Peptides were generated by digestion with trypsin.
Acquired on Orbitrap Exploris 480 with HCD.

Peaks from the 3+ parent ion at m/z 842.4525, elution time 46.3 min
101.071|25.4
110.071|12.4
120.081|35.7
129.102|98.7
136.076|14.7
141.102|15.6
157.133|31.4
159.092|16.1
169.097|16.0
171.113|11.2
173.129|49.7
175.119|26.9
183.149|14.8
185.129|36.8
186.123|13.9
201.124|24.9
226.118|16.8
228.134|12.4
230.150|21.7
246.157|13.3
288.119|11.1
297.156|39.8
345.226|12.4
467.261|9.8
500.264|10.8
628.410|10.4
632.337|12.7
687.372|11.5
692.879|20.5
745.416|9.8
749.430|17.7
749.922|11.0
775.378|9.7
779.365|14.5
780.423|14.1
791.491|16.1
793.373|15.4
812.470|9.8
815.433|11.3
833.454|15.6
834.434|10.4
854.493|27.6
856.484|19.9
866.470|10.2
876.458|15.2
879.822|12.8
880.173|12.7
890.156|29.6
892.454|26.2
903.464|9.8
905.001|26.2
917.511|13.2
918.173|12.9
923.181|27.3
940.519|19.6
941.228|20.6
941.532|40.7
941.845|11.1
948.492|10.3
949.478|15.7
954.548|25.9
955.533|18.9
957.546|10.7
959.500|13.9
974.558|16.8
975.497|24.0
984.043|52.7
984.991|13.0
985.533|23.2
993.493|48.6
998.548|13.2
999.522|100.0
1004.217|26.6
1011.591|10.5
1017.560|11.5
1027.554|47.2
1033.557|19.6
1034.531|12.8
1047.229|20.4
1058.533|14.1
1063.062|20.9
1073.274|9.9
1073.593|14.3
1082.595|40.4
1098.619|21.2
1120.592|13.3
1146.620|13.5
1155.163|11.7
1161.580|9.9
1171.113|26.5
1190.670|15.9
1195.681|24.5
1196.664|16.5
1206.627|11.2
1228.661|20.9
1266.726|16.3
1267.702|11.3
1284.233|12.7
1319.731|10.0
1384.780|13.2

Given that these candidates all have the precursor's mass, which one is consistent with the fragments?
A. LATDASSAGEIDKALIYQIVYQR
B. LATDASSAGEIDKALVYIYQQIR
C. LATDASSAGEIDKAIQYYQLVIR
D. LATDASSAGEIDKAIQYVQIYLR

Answer: C

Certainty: 0.90
Labelled peaks: 175.119 [y1+]; 628.410 [y5+]; 791.491 [y6+]; 954.548 [y7+]; 1082.595 [y8+]; 1195.681 [y9+]; 1266.726 [y10+]; 905.001 [y15++]; 940.519 [y16++]; 984.043 [y17++]; 1027.554 [y18++]; 1063.062 [y19++]; 1120.592 [y20++]; 1171.113 [y21++]; 1206.627 [y22++]; 185.129 [b2+]; 949.478 [b18++]; 157.133 [a2+]; 288.119 [int(ATD)]; 101.071 [imm Q]; 136.076 [imm Y]
Probably co-isolated: TVGDKYDITPAQVALAWAITKGTTPIIGVTKPSQVQDAVR, 5+, precursor 842.67. Ions: 201.124 [b2+]; 345.226 [y3+]; 993.493 [b9+]; 999.522 [y9+]; 1161.580 [b11+]; 1228.661 [y11+]